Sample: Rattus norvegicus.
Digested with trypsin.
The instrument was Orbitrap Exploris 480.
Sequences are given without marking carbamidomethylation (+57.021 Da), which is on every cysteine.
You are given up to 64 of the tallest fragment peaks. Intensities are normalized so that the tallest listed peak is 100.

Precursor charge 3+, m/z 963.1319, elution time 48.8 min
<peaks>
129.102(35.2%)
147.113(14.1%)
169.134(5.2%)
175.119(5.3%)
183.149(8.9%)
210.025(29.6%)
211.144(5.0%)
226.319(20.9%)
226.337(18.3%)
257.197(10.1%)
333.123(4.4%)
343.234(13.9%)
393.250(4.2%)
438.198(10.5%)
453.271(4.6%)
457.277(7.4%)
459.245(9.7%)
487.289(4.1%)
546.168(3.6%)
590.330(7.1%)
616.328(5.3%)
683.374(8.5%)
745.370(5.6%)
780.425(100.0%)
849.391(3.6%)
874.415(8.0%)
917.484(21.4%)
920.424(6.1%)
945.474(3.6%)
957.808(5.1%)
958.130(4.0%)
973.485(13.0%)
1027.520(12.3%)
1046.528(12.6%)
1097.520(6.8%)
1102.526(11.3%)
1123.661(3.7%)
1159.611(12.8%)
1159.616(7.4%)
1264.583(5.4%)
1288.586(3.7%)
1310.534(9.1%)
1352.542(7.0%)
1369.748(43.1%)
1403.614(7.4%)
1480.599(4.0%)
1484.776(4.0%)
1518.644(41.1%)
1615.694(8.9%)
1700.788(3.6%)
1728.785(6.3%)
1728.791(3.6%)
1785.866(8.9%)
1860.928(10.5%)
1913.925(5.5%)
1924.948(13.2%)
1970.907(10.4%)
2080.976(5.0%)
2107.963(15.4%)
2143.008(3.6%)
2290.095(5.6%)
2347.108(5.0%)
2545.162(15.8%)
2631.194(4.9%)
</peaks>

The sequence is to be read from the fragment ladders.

The precursor at m/z 963.1319 with charge 3+ has a neutral mass of 2886.374 Da.

In the y series, reading runs from the C-terminus and begins at water plus a proton (19.018):
y1 147.113: +128.095 = K
y3 343.234: +196.121 = possibly P + V (order not shown)
y4 457.277: +114.043 = N
y6 683.374: +226.097 = possibly E + P (order not shown)
y7 780.425: +97.051 = P
y8 917.484: +137.059 = H
y9 1046.528: +129.044 = E
y10 1159.611: +113.083 = L/I
y12 1369.748: +210.137 = possibly L/I + P (order not shown)
y13 1484.776: +115.028 = D
y(n) 1785.866: +301.090 = possibly D + W (order not shown)
y(n) 2143.008: +357.142 = a gap (residues unknown)
y(n) 2631.194: +488.186 = a gap (residues unknown)
End of the y ladder to MH+: 256.19 = a gap consistent with K + K

The b ladder begins at 1.007 (a proton) and is read from the N-terminus:
b2 257.197: +256.190 = a gap consistent with K + K
b4 487.289: +230.092 = possibly E + T, or M + V (order not shown)
b5 616.328: +129.039 = E
b6 745.370: +129.042 = E
b7 874.415: +129.045 = E
b8 973.485: +99.070 = V
b9 1102.526: +129.041 = E
b(n) 1288.586: +186.060 = possibly W, or A + D, or E + G (order not shown)
b(n) 1403.614: +115.028 = D
b(n) 1518.644: +115.030 = D
b(n) 1615.694: +97.050 = P
b(n) 1728.785: +113.091 = L/I
b(n) 1970.907: +242.122 = possibly E + L/I, or K + N (order not shown)
b(n) 2107.963: +137.056 = H
b(n) 2545.162: +437.199 = a gap (residues unknown)
The gap from the last b ion to the whole peptide (MH+, less water) is 324.21, which corresponds to a gap (residues unknown)

What the steps support is <gap 256.190><gap 230.092>EEEVE<gap 186.060>DDPLLEHP<gap 226.097>N<gap 196.121>K; they leave the rest open. Any L could be I.

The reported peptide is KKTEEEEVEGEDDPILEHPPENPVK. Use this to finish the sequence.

256.190: KK, 256.190 by calculation
230.092: TE, 230.090 by calculation
186.060: GE, 186.064 by calculation
226.097: PE, 226.095 by calculation
196.121: PV, 196.121 by calculation
Total: 2886.377 Da calculated, 2886.374 Da from the precursor.

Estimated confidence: 99%
Ion assignments: 129.102 -> b(2)++, 147.113 -> y(1)+, 183.149 -> PI-CO internal, 211.144 -> PI internal, 257.197 -> b(2)+, 343.234 -> y(3)+, 438.198 -> PPEN internal, 453.271 -> PILE internal, 457.277 -> y(4)+, 459.245 -> y(8)++, 487.289 -> b(4)+, 590.330 -> PILEH internal, 616.328 -> b(5)+, 683.374 -> y(6)+, 745.370 -> b(6)+, 780.425 -> y(7)+, 874.415 -> b(7)+, 917.484 -> y(8)+, 973.485 -> b(8)+, 1046.528 -> y(9)+, 1102.526 -> b(9)+, 1159.611 -> y(10)+, 1288.586 -> b(11)+, 1369.748 -> y(12)+, 1403.614 -> b(12)+, 1484.776 -> y(13)+, 1518.644 -> b(13)+, 1615.694 -> b(14)+, 1700.788 -> a(15)+, 1728.785 -> b(15)+, 1785.866 -> y(16)+, 1970.907 -> b(17)+, 2107.963 -> b(18)+, 2143.008 -> y(19)+, 2545.162 -> b(22)+, 2631.194 -> y(23)+